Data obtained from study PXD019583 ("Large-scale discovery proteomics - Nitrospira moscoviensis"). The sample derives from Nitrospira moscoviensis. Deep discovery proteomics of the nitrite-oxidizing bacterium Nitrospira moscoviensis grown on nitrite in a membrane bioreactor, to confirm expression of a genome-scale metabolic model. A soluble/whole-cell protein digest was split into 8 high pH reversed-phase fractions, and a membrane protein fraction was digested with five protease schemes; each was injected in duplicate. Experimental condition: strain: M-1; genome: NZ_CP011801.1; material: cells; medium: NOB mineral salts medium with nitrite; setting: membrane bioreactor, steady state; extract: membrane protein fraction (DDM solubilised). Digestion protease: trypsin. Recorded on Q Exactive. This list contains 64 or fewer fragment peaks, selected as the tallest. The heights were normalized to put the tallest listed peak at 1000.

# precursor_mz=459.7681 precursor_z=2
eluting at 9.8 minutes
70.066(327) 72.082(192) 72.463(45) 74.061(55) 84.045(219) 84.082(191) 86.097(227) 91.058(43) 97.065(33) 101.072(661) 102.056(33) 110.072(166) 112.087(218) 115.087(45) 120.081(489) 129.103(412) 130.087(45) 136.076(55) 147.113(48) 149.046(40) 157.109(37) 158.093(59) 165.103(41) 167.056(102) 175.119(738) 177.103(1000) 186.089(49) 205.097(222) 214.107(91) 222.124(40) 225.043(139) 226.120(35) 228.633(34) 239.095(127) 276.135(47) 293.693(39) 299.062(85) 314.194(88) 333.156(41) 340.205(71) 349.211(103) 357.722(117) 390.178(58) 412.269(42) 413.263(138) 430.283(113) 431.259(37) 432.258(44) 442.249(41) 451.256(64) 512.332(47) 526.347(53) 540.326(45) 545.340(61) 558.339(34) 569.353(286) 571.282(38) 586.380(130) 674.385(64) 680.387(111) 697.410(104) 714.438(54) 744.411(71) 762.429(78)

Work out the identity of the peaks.
y1 (175.119) | y5 (586.380) | y5++ (293.693) | y6 (714.438) | y6++ (357.722) | y7++ (431.259) | b2 (205.097) | b3 (333.156) | b4 (390.178) | b7 (744.411) | y1-H2O (157.109) | y1-NH3 (158.093) | y2-NH3 (314.194) | y3-NH3 (413.263) | y4-NH3 (512.332) | y5-NH3 (569.353) | y6-NH3 (697.410) | y6-NH3++ (349.211) | a2 (177.103) | p-NH3++ (451.256) | internal-QG (186.089) | internal-FQ (276.135) | internal-GVVR (412.269) | immonium V (72.082) | immonium Q-NH3 (84.045) | immonium Q (101.072) | immonium R-NH3 (112.087) | immonium F (120.081)

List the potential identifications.
GFQGVVRR
Match probability: 0.99
Other contenders: none

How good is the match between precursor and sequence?
Against the calculated m/z of 459.7670, the error is +2.3 ppm.

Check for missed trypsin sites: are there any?
1 skipped, after R7.

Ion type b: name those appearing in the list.
b2, b3, b4 and b7.

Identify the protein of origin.
Large ribosomal subunit protein uL3 (rplC, A0A0K2G9U3), residues 115 to 122.